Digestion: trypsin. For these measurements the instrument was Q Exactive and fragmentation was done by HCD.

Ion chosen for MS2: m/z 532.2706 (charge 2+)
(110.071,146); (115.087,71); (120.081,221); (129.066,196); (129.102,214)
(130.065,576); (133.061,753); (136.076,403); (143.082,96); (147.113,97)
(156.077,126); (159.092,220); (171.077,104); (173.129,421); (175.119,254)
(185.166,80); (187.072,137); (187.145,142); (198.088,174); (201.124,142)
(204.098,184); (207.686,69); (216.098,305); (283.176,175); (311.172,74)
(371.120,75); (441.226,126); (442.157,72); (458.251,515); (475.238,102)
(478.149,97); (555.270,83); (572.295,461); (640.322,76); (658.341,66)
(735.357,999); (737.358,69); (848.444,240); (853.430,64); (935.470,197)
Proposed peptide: GASLYNPWR [moderate]; GASIYNPWR [very weak]
These differ only by I and L, which have the same mass.
Neutral mass: 1062.527 Da
Peak annotations (best match): 129.07 b2, 136.08 Imm-Y, 159.09 Imm-W, 173.13 int. SL-CO, 175.12 y1, 198.09 b3-H2O, 201.12 int. SL, 216.10 b3, 311.17 b4-H2O, 441.23 y3-NH3, 458.25 y3, 555.27 y4-NH3, 572.30 y4, 735.36 y5, 848.44 y6, 935.47 y7